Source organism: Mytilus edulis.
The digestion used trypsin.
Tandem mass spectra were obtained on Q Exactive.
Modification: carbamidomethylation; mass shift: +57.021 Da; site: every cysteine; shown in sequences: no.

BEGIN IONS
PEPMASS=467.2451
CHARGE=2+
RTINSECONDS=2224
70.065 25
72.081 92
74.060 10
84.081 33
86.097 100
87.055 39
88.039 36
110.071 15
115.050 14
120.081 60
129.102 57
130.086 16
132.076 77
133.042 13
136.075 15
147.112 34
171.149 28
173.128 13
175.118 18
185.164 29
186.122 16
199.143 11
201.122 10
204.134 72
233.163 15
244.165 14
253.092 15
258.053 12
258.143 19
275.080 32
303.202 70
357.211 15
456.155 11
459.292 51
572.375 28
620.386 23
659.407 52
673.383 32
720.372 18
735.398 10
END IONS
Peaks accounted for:
ion	m/z
L/I immonium	86.097
V immonium	72.081
y2+	204.134
y3+	303.202
y1-H2O+	129.102
y7+	659.407
y5+	459.292
a1+	87.055
y1+	147.112
K-NH3 immonium	84.081
b2+	275.080
internal VV-CO	171.149
y6+	572.375
internal SLG	258.143
y1-NH3+	130.086
y2-H2O+	186.122
internal SLGV	357.211
C(cam) immonium	133.042
internal SL-CO	173.128
b2-NH3+	258.053
internal VV	199.143
internal SL	201.122
Putative IDs:
  NCSLGVVGK (prob. 0.99)
Modified residues: only the fixed ones; Molecular formula: C38H68N12O13S; Calculated monoisotopic mass: 932.4750 Da; Matched intensity: 65%; Neutral mass: 932.476 Da; Order taken from the database: N1-C2, G5-V6